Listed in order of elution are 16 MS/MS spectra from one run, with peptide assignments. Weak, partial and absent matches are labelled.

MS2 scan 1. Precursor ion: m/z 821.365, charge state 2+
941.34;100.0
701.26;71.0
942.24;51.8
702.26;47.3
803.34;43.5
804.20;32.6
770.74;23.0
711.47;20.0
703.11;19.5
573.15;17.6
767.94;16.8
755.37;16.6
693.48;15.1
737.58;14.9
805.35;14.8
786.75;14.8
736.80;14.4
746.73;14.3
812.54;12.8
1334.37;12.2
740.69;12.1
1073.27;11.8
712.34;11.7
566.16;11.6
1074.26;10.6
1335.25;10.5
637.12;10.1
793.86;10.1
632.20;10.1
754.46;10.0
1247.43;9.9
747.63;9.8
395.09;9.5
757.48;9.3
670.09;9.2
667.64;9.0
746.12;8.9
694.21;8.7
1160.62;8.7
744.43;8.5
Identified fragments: y4 (395.09), y7 (670.09), y10 (941.34), b6 (701.26), b10 (1073.27), b12 (1247.43), b13 (1334.37), prec-H2O++ (812.54), y10 isotope (942.24), b13 isotope (1335.25)
Match: RQVSTEPSSTSSSSSD 99%
Formula: C62H104N20O32; Theoretical neutral mass: 1640.7126 Da

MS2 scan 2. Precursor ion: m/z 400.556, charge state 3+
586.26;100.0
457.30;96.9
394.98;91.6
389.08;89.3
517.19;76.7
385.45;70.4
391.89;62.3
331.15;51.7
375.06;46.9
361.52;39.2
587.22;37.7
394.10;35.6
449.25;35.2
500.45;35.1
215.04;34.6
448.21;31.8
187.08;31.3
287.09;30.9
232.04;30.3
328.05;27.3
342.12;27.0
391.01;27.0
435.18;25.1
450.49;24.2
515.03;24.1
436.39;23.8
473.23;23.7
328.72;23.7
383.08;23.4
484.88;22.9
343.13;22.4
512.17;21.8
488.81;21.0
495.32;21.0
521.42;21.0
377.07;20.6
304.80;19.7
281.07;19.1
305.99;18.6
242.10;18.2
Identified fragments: y2 (232.04), y3 (331.15), y5 (517.19), y8++ (457.30), y9++ (521.42), b2 (287.09), b7++ (435.18), b8++ (484.88), b3-NH3 (383.08)
Match: [Carbamidomethyl]-TKLPWDAVGR 80%

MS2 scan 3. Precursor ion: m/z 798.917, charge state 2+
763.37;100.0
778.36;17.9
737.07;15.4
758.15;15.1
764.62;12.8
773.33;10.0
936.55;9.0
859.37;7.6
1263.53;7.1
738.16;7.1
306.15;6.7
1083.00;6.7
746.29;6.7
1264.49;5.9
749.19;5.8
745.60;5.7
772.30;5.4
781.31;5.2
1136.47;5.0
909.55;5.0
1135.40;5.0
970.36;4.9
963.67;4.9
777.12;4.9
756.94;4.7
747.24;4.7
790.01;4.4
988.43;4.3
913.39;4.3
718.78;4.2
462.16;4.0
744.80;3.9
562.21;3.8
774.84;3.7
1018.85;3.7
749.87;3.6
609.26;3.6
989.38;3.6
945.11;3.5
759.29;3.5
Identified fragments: y5 (562.21), y7 (758.15), y8 (859.37), y9 (988.43), y10 (1135.40), y11 (1263.53), b3 (462.16), b4 (609.26), b7 (936.55), b9 (1136.47), y9-H2O (970.36), a2 (306.15), prec-H2O++ (790.01), y7 isotope (759.29), y11 isotope (1264.49)
Match: [Carbamidomethyl]-YIQFETPVTSINK 75%

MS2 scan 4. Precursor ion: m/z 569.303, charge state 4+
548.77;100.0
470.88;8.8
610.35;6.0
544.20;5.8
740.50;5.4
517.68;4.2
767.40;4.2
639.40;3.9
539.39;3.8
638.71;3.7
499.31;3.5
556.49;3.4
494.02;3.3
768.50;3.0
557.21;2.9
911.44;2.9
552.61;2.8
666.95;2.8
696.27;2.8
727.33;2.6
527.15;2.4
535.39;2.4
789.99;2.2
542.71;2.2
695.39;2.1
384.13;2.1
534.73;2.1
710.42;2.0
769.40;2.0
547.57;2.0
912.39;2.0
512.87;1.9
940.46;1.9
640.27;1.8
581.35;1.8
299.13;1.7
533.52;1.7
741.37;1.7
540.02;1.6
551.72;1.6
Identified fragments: y4 (470.88), y11++ (610.35), y12++ (666.95), y13++ (740.50), y14++ (789.99), b6 (696.27)
Match: [Carbamidomethyl]-AKPNEVVFLDDFGSNLKPAR 30%

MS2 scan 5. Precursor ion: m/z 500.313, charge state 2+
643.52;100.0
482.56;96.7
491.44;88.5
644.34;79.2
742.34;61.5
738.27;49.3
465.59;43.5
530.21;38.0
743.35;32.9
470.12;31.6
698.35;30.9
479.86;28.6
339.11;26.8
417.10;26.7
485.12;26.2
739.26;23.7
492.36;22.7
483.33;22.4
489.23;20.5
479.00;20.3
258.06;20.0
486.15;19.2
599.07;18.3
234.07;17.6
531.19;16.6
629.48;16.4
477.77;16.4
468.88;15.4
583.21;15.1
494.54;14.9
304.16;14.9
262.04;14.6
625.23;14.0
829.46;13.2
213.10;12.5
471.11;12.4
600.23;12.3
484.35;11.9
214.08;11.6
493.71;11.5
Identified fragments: y2 (304.16), y3 (417.10), y4 (530.21), y6 (742.34), y7 (829.46), b2 (258.06), b4 (470.12), b5 (583.21), b3-H2O (339.11), prec-H2O++ (491.44), b4 isotope (471.11), y4 isotope (531.19), y6 isotope (743.35)
Match: [Carbamidomethyl]-LSVLLLER 70%

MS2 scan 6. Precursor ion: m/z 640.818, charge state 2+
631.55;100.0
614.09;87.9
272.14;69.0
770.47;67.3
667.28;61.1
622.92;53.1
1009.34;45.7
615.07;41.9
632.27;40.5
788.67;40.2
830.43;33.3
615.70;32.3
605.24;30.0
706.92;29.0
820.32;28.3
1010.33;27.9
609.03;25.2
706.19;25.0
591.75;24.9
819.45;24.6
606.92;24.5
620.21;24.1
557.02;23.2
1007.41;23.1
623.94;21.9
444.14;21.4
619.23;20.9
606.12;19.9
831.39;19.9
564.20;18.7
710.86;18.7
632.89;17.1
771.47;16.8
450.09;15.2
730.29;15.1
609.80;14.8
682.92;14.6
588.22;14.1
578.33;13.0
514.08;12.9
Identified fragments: none made
Match: no peptide assigned

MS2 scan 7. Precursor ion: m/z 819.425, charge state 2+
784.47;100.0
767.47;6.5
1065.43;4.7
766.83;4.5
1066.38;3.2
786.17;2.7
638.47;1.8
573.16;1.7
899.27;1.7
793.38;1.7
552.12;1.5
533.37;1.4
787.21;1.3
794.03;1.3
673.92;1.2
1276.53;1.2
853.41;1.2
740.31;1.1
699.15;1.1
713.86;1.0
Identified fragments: y9 (1065.43), b7 (767.47), y9 isotope (1066.38)
Match: [Carbamidomethyl]-FSAPLPPQPWEGVR 40%

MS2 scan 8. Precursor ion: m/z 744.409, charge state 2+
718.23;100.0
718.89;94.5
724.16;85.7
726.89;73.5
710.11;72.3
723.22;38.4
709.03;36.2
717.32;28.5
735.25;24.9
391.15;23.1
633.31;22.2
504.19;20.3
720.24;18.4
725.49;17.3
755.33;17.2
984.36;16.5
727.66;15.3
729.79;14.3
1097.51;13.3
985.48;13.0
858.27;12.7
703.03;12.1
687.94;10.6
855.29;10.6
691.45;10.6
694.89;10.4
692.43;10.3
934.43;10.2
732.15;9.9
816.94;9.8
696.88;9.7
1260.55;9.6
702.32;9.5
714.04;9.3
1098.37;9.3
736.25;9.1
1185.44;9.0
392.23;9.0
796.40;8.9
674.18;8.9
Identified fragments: none made
Match: unknown

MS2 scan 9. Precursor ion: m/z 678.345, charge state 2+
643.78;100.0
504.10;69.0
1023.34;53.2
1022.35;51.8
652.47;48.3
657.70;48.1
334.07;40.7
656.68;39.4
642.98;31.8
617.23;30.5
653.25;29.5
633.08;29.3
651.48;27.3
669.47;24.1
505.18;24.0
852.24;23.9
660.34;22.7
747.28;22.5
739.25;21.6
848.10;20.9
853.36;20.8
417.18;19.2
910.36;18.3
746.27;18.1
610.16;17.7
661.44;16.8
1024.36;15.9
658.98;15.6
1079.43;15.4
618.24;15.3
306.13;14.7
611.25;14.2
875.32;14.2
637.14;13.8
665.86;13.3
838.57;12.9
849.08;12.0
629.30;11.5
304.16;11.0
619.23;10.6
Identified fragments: y2 (304.16), y3 (417.18), y4 (504.10), y5 (617.23), y6 (746.27), y7 (875.32), y8 (1022.35), b2 (334.07), b4 (610.16), b5 (739.25), b6 (852.24), a2 (306.13), prec-H2O++ (669.47), y4 isotope (505.18), y5 isotope (618.24)
Match: [Carbamidomethyl]-LYFEELSLER 65%

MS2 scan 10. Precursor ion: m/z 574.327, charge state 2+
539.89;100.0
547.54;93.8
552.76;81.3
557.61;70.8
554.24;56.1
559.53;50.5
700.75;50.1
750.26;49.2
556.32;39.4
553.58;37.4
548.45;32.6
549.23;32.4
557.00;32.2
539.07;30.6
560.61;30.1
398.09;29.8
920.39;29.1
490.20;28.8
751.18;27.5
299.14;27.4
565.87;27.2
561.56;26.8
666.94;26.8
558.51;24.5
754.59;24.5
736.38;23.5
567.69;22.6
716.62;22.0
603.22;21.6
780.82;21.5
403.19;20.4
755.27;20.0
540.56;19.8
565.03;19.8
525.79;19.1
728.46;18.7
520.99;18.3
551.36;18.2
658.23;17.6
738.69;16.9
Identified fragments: y3 (403.19), y4 (490.20), y5 (603.22), y6 (750.26), y8 (920.39), b3 (299.14), b4 (398.09), b6 (658.23), y6 isotope (751.18)
Match: [Carbamidomethyl]-GLAVFISDIR 30%

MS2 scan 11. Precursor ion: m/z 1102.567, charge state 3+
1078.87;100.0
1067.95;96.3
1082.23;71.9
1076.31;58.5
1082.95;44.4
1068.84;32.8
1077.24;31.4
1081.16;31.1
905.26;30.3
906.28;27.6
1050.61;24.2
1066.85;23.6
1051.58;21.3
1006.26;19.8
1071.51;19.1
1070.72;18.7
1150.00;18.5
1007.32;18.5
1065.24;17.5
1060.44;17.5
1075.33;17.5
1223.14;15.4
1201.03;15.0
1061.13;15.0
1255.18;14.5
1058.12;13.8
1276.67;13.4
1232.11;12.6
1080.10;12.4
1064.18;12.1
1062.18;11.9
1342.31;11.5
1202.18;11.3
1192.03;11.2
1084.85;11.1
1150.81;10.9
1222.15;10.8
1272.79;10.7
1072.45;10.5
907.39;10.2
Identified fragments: none made
Match: unassigned

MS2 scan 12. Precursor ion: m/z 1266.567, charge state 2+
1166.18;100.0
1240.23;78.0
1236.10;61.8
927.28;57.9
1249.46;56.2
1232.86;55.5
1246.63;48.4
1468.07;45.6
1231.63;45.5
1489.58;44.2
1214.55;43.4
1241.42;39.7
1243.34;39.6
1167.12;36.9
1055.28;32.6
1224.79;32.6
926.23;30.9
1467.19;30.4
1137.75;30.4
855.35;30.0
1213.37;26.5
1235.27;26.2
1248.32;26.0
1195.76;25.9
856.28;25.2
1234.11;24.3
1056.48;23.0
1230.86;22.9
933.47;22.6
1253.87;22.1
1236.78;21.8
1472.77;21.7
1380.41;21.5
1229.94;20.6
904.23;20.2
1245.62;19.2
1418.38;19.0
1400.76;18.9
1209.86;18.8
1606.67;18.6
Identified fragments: y7 (855.35), y8 (926.23), y9 (1055.28), y20++ (1137.75), b11-H2O or y11-NH3 (1248.32)
Match: AWGSEMNC[Carbamidomethyl]DTNPLEAGLEYFVK picked at isotope +1 55%

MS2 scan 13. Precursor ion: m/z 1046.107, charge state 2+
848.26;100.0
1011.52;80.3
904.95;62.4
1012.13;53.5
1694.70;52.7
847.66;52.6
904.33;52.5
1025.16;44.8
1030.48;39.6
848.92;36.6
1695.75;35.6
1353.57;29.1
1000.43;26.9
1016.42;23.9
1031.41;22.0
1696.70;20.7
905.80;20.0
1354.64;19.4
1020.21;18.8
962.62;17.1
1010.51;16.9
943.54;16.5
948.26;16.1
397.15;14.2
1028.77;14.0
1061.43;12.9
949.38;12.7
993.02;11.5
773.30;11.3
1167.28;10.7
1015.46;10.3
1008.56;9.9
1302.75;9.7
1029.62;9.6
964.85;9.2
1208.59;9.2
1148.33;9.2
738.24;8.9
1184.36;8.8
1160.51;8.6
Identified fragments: y7 (773.30), y9 (943.54), y10 (1030.48), y13 (1353.57), y16 (1694.70), y16++ (848.26), y17++ (904.95), b3 (397.15), b6 (738.24), b8 (948.26), b9 (1061.43), b10 (1148.33), y10 isotope (1031.41), y13 isotope (1354.64), y16 isotope (1695.75)
Match: [Carbamidomethyl]-LLLPEDPLISGLLNSQALK 40%

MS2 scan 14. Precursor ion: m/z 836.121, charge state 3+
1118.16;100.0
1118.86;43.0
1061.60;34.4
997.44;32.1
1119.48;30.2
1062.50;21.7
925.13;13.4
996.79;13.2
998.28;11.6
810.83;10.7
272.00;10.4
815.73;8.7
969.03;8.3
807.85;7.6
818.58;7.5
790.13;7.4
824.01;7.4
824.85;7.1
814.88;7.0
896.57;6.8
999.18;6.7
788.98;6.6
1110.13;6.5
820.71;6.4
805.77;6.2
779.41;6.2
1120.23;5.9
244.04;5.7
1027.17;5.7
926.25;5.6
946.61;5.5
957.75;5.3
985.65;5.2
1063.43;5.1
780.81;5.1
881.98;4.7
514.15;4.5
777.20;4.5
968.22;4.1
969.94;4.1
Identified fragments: y17++ (925.13), y19++ (997.44), y20++ (1061.60), b4 (514.15), b15++ (805.77), a2 (244.04), y2 or b2 (272.00), y21++ or b21++ (1118.16)
Match: [Carbamidomethyl]-TLLEGSGLESIINIIHSSLAEPR 30%

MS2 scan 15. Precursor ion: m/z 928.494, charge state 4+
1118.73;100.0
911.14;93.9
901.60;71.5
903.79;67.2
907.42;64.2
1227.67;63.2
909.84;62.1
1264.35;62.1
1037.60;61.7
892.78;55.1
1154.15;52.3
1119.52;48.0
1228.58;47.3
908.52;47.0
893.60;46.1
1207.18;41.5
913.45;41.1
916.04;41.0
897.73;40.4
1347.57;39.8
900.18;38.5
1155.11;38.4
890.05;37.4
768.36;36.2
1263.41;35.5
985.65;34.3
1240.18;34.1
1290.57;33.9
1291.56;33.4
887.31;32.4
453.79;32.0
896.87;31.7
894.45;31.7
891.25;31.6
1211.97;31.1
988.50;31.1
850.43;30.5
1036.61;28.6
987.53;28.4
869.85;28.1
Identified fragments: none made
Match: unidentified

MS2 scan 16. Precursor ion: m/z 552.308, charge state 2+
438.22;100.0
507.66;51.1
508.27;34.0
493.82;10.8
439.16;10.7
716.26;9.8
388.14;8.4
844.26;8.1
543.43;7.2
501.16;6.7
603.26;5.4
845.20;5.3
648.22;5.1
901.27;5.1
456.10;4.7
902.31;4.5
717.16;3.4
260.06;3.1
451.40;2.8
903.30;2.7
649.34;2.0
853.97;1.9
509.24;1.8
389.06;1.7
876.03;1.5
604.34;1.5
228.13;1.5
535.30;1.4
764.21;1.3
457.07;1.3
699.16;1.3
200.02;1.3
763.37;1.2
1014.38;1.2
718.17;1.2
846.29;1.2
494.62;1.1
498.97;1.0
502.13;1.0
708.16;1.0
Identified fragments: y3 (260.06), y4 (388.14), y5 (501.16), y6 (648.22), b4 (456.10), b5 (603.26), b6 (716.26), b7 (844.26), b8 (901.27), b9 (1014.38), b4-H2O (438.22), y4 isotope (389.06), b4-H2O isotope (439.16), b4 isotope (457.07), y5 isotope (502.13), b5 isotope (604.34), y6 isotope (649.34), b6 isotope (717.16), b7 isotope (845.20)
Match: [Carbamidomethyl]-GLLDFLQGLA 65%

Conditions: The sample: material: liver. Protein digestion was performed with trypsin. Spectra were acquired by CID fragmentation. Expect fragment mass errors of up to 0.5 m/z.